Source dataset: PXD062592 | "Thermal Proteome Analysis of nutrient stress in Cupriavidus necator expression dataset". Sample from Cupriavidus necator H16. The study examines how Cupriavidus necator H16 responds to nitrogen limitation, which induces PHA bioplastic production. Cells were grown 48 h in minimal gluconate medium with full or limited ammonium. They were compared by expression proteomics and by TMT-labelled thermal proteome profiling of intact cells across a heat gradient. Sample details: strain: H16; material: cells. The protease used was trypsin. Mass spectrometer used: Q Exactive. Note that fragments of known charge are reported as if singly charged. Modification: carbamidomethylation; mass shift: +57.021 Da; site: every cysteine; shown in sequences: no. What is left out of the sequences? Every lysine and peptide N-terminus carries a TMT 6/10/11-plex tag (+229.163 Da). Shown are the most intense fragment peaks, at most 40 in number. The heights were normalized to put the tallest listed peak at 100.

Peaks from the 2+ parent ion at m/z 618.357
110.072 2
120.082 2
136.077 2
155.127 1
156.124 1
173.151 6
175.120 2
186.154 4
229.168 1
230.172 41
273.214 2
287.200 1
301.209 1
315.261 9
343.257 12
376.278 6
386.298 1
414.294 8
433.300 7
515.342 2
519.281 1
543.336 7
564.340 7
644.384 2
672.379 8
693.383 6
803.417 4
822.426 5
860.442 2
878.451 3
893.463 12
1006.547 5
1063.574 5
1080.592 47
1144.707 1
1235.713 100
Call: LAEEMGK
Certainty: secure
Competing matches: -
Modified residues: only the fixed ones | Calculated mass: 1234.6997 Da | Bonds covered: 6 of 6 | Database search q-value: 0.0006 | Source protein: ATP synthase subunit beta (atpD, Q0K5M7) | Location: 278-284 | Neutral mass: 1234.699 Da
Assigned peaks: 376.28 -> y1+, 433.30 -> y2+, 564.34 -> y3+, 693.38 -> y4+, 822.43 -> y5+, 893.46 -> y6+, 343.26 -> b1+, 414.29 -> b2+, 543.34 -> b3+, 672.38 -> b4+, 803.42 -> b5+, 860.44 -> b6+, 315.26 -> a1+, 386.30 -> a2+, 515.34 -> a3+, 644.38 -> a4+, 1235.71 -> parent+, 230.17 -> tag ion